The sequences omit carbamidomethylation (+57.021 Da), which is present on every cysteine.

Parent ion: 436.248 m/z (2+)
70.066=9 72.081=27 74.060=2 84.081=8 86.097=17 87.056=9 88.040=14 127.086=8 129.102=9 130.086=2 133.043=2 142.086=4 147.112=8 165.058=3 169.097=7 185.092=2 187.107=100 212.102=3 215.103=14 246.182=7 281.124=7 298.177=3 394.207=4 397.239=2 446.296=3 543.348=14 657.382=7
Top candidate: DVNPSIVK
Conf.: confident
PTMs: none
Chemical formula: C38H66N10O13
Calculated monoisotopic mass: 870.4811 Da
Matched intensity: 87%
Cleavages seen: 5 of 7
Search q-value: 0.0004
Precursor neutral mass: 870.481 Da
Peak annotations:
| m/z | ion |
|---|---|
| 70.066 | Imm-P |
| 72.081 | Imm-V |
| 84.081 | Imm-K-NH3 |
| 86.097 | Imm-L/I |
| 87.056 | Imm-N |
| 88.040 | a1 |
| 129.102 | y1-H2O |
| 130.086 | y1-NH3 |
| 147.112 | y1 |
| 185.092 | int(PS) |
| 187.107 | a2 |
| 212.102 | int(NP) |
| 215.103 | b2 |
| 246.182 | y2 |
| 298.177 | int(PSI) |
| 446.296 | y4 |
| 543.348 | y5 |
| 657.382 | y6 |

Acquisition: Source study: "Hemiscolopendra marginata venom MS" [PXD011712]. Sample: Hemiscolopendra marginata. Conditions of this sample: material: whole venom; treatment: spiked with E. coli protein standards. The digest was prepared with trypsin. Instrument for these spectra: Q Exactive.